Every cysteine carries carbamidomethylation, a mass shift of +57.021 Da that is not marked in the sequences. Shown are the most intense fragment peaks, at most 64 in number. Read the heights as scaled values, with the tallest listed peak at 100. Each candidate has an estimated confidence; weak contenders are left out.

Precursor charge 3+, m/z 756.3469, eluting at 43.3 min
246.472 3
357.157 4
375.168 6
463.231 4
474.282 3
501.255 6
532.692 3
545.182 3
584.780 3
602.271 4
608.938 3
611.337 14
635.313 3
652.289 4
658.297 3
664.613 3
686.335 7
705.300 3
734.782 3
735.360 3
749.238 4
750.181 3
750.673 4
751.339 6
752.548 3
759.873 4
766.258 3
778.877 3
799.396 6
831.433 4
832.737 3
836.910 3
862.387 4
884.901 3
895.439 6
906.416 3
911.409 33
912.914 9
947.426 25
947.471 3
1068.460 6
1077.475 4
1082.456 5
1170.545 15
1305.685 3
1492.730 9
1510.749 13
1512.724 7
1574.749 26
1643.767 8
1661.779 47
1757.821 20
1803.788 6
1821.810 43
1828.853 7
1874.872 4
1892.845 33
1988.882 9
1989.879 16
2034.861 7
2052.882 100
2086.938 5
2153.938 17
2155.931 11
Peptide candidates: {"LTCACSGFTVSSTHM[+15.9949]HWIR": "confident"}
Chemical formula: C96H147N29O29S3
Monoisotopic mass: 2266.0082 Da
Error: +4.7 ppm
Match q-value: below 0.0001
Order not shown by the fragments: G7-T9, S11-T13, H14-M15, W17-R19
Assigned peaks:
474.282: y3 +WIR
611.337: y4 +H
895.439: y6 +HM[+15.9949]
1170.545: y9 +SST
635.313: y10(2+) +V
1574.749: y13 +GFT
1661.779: y14 +S
1821.810: y15 +C
911.409: y15(2+)
1892.845: y16 +A
2052.882: y17 +C
2153.938: y18 +T
1077.475: y18(2+)
375.168: b3 +LTC
831.433: y6-CH4SO
1510.749: y13-CH4SO
778.877: y13-H2O(2+)
1643.767: y14-H2O
1757.821: y15-CH4SO
1803.788: y15-H2O
1828.853: y16-CH4SO
1988.882: y17-CH4SO
2034.861: y17-H2O
1068.460: y18-H2O(2+)
357.157: b3-H2O
750.673: precursor-NH3(3+)
1989.879: y17-CH4SO 13C

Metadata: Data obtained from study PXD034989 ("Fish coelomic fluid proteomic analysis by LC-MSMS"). The proteins underwent trypsin digestion. Recorded on timsTOF Pro.